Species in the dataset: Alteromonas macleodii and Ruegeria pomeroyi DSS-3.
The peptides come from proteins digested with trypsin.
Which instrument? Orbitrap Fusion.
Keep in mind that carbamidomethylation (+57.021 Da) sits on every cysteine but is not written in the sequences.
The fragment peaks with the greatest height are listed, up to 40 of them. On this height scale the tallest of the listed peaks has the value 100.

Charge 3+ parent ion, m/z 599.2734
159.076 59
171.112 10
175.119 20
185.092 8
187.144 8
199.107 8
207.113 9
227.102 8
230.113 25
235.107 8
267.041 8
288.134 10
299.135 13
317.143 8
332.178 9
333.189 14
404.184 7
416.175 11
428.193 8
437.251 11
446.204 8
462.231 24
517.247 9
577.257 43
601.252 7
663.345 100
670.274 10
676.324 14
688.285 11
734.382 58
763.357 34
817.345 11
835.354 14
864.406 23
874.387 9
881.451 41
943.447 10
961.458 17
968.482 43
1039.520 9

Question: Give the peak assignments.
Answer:
y1: 175.119
y3: 333.189
b3: 416.175
y4: 462.231
y5: 577.257
b5: 601.252
b6-H2O: 670.274
y6: 676.324
b6: 688.285
y7: 763.357
b7-H2O: 817.345
b7: 835.354
y8: 864.406
y9-H2O: 943.447
y9: 961.458

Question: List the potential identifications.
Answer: MFHGQSFPTSVDETGR, probability 99%